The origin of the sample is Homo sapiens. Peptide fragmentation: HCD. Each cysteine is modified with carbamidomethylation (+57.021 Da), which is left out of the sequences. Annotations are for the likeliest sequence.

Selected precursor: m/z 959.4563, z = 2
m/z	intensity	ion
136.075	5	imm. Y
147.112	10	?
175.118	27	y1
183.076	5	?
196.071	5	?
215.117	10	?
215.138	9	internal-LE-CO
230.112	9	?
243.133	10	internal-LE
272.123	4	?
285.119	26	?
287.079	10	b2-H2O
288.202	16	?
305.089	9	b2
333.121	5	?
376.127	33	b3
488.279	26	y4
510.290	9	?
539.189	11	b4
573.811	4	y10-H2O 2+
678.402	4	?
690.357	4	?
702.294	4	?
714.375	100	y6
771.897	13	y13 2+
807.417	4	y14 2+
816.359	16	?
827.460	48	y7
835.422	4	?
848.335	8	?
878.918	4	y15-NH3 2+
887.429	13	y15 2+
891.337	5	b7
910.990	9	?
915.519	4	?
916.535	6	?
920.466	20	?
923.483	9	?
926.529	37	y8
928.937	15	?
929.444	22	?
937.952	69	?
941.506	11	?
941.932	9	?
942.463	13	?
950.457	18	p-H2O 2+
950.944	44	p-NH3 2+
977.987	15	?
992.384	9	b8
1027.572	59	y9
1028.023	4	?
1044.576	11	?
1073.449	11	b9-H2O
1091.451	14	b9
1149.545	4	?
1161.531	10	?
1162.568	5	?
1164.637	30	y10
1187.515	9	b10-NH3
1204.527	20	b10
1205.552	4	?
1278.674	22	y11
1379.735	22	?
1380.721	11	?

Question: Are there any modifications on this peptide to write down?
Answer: Yes, the following: carbamylation on the N-terminus.

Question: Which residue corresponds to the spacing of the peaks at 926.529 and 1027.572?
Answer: The gap equals 101.043 and corresponds to threonine (T), which has a residue mass of 101.048.

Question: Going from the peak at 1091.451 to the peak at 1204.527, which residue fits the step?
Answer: The gap amounts to 113.076; the matching residue is leucine or isoleucine (L/I) at residue mass 113.084.

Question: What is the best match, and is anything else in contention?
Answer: (carb)-TCAYTNHTVLPEALER
Est. probability: 0.98

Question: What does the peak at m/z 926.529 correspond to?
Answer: m/z 926.529 is due to y8, that is, the last 8 residues (VLPEALER), charge 1+.

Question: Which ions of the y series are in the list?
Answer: y1, y4, y6, y7, y8, y9, y10, y11, y13, y14 and y15.

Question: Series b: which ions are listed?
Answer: b2, b3, b4, b7, b8, b9 and b10.

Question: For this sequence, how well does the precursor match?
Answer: m/z (calc) = 959.4598; error = -3.7 ppm.